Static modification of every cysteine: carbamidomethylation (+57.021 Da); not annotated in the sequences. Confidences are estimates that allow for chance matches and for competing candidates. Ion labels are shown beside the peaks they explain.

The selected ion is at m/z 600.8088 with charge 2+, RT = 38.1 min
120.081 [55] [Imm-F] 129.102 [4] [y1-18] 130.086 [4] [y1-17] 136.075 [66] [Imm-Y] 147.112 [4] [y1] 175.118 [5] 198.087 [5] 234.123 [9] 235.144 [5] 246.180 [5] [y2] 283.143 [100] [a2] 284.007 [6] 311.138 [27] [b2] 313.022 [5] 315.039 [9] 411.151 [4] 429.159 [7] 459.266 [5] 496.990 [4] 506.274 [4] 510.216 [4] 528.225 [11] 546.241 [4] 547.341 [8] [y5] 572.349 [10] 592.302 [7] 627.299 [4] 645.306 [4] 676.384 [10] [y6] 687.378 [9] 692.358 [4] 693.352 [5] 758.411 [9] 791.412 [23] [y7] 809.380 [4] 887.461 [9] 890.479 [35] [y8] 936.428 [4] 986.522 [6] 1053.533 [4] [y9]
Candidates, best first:
- FYVDETTVVK [0.99]
Elemental formula: C56H85N11O18; Monoisotopic mass: 1199.6074 Da; Mass error: -3.6 ppm; Intensity explained: 68%; Organism: Homo sapiens; Observed mass: 1199.603 Da; Order taken from the database: T6-V8

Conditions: The sample was obtained from Homo sapiens. The peptide ions were fragmented by HCD.